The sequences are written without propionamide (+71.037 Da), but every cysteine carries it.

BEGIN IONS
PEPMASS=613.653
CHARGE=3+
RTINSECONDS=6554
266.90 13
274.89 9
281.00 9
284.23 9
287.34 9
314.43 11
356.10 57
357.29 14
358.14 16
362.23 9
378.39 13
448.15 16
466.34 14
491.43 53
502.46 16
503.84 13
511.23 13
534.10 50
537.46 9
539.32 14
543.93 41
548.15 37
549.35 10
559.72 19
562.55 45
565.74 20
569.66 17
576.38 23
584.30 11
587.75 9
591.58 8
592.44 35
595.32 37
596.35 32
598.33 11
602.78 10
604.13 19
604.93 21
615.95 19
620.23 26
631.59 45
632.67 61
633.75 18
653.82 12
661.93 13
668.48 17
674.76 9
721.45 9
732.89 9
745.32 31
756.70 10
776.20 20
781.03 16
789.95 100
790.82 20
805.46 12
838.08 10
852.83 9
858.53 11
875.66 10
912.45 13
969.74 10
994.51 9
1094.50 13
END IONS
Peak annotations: 358.14 b3-NH3; 491.43 b8++; 548.15 b9++; 562.55 y9++; 595.32 b10-H2O++; 661.93 b11++; 668.48 y11++; 732.89 y12++; 745.32 y6; 776.20 b13++; 789.95 y13++; 858.53 y7; 1094.50 b9
ID: M[Oxidation]INEVLHQIIDLDNR, 0.99
Modifications: oxidation on M1
Molecular formula: C78H131N23O26S
Monoisotopic mass: 1837.9356 Da
Bonds covered: 8 of 14
Protein's organism: Eubacterium maltosivorans
Measured neutral mass: 1837.937 Da
Order taken from the database: M1-I2, V5-L6, H7-Q8, I10-D11, L12-D13, N14-R15

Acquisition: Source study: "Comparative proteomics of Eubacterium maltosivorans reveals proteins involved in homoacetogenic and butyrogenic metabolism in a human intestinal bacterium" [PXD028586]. The origin of the sample is Eubacterium maltosivorans. Cells harvested at late exponential phase; in-stage-tip preparation with DTT reduction, acrylamide alkylation, on-tip trypsin digestion on C18 membranes; nanoLC-MS/MS on an LTQ-Orbitrap XL. enzyme=trypsin. Precursor fragmentation: CID. Fragment tolerance: 0.5 m/z.